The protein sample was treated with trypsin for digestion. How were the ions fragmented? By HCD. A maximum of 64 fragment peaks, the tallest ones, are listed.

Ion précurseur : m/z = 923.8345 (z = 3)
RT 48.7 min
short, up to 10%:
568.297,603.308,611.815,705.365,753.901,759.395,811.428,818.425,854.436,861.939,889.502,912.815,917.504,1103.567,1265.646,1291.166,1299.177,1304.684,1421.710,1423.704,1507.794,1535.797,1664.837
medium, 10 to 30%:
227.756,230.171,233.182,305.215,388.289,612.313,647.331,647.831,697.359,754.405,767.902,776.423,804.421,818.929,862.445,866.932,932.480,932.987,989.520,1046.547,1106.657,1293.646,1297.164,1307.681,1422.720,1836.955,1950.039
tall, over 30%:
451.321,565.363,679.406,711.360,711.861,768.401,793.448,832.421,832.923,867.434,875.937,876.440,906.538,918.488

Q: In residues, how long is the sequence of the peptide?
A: Its length is 19 residues.

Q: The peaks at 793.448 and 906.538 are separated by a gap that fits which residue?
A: The match is leucine or isoleucine (L/I): gap 113.090, residue mass 113.084.

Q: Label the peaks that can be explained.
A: 451.321 = y1, 565.363 = y2, 679.406 = y3, 793.448 = y4, 906.538 = y5, 1106.657 = y7, 568.297 = b7^2, 611.815 = b8^2, 1293.646 = b9, 647.331 = b9^2, 1421.710 = b10, 711.360 = b10^2, 767.902 = b11^2, 832.421 = b12^2, 875.937 = b13^2, 932.480 = b14^2, 776.423 = y4-NH3, 889.502 = y5-NH3, 705.365 = b3-NH3, 989.520 = b6-H2O, 759.395 = b11-NH3^2, 866.932 = b13-H2O^2, 867.434 = b13-NH3^2, 305.215 = tag ion, 612.313 = b8^2 13C, 647.831 = b9^2 13C, 711.861 = b10^2 13C, 768.401 = b11^2 13C, 832.923 = b12^2 13C, 876.440 = b13^2 13C, 932.987 = b14^2 13C

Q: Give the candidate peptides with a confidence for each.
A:
  [TMTpro]-TC[Carbamidomethyl]RPSTQSAQIESLLNNNK[TMTpro] (prob. 99%)

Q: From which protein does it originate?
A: Alpha-1,6-mannosyl-glycoprotein 2-beta-N-acetylglucosaminyltransferase (MGAT2, Q10469), residues 385 to 403.

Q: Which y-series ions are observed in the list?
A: y1, y2, y3, y4, y5 and y7.